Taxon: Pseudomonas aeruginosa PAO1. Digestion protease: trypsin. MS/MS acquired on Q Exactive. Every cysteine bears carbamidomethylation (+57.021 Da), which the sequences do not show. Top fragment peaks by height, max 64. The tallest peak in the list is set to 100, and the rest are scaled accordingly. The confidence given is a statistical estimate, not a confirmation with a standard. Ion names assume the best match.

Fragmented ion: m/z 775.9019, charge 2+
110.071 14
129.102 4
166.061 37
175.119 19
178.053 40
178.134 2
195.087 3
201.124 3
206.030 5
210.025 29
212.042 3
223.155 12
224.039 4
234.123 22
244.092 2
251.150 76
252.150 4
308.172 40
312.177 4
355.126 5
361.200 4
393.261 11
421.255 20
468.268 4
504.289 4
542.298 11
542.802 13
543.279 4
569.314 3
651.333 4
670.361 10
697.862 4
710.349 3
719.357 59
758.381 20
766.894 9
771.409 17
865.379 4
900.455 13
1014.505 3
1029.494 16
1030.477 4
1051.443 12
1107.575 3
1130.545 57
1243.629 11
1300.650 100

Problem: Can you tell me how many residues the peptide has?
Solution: 14 amino acid residues.

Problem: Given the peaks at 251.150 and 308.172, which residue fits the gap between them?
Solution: The observed gap, 57.022, agrees with the residue mass of glycine (G), 57.021.

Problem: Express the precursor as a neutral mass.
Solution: First m/z − 1.00728, then × 2: 1549.789 Da.

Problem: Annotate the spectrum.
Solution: 110.07 [Imm-H]; 175.12 [y(1)]; 195.09 [internal-HG]; 223.16 [a(2)]; 251.15 [b(2)]; 308.17 [b(3)]; 312.18 [y(2)]; 393.26 [a(4)]; 421.26 [b(4)]; 468.27 [y(4)]; 504.29 [b(5)-H2O]; 569.31 [y(5)]; 670.36 [y(6)]; 710.35 [y(13)-H2O++]; 719.36 [y(13)++]; 766.89 [p-H2O++]; 771.41 [y(7)]; 900.46 [y(8)]; 1029.49 [y(9)]; 1130.55 [y(10)]; 1243.63 [y(11)]; 1300.65 [y(12)]

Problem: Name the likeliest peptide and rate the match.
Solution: IHGITEETTTGVHR
Estimated probability: 99%